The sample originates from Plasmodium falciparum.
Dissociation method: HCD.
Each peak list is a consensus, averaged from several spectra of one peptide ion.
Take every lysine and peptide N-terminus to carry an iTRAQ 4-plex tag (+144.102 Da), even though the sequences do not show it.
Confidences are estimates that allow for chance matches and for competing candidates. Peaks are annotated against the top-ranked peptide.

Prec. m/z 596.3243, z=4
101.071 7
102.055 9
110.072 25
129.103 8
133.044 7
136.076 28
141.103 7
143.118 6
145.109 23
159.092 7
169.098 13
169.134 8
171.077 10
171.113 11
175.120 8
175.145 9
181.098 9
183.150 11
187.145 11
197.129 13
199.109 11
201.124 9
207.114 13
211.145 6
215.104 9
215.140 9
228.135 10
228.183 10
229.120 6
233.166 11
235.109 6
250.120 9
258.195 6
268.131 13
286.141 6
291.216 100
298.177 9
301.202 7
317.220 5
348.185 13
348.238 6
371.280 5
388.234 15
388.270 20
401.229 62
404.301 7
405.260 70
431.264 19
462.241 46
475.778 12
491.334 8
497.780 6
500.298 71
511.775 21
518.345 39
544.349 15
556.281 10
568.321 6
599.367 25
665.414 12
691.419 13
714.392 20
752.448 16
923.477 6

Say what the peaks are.
141.103 (AP-CO internal) | 143.118 (AV-CO internal) | 145.109 (cleaved tag) | 169.098 (AP internal) | 171.113 (AV internal) | 181.098 (PT-H2O internal) | 187.145 (TI-CO internal) | 197.129 (TI-H2O internal) | 199.109 (PT internal) | 207.114 (SF-CO internal) | 215.104 (VD internal) | 215.140 (TI internal) | 228.135 (LN internal) | 235.109 (SF internal) | 268.131 (PTS-H2O internal) | 286.141 (PTS internal) | 291.216 (y1) | 388.234 (y2-NH3) | 401.229 (b3) | 405.260 (y2) | 462.241 (SFLN internal) | 475.778 (y7 2+) | 500.298 (b4) | 518.345 (y3) | 599.367 (b5) | 665.414 (y4) | 714.392 (b6) | 752.448 (y5)

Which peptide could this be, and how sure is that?
ANAVVDSGTSTITAPTSFLNK, 99%

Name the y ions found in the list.
y1, y2, y3, y4, y5 and y7.

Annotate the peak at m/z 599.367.
The signal at m/z 599.367 is annotated b5: the first 5 residues (ANAVV), charge 1+.

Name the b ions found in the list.
b3, b4, b5 and b6.

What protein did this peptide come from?
Plasmepsin IV (PMIV, Q8IM16), residues 330 to 350.